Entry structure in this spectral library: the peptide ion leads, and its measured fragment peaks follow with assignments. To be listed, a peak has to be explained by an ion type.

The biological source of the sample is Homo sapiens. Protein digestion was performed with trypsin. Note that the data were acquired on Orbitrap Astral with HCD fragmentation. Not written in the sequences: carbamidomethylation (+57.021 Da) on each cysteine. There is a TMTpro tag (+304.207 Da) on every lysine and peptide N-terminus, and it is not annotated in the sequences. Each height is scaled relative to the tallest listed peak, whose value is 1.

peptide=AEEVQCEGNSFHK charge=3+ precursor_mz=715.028
110.071 <0.69> = Imm-H;
120.080 <0.10> = Imm-F;
294.695 <0.65> = y2++;
305.214 <0.48> = intact tag;
368.226 <0.13> = y3++;
403.230 <0.10> = y4-NH3++;
451.319 <1.00> = y1;
505.292 <0.09> = b2;
588.378 <0.43> = y2;
634.332 <0.85> = b3;
733.402 <0.88> = b4;
861.461 <0.30> = b5;
993.539 <0.10> = y6;
1282.628 <0.15> = y8
Conf.: secure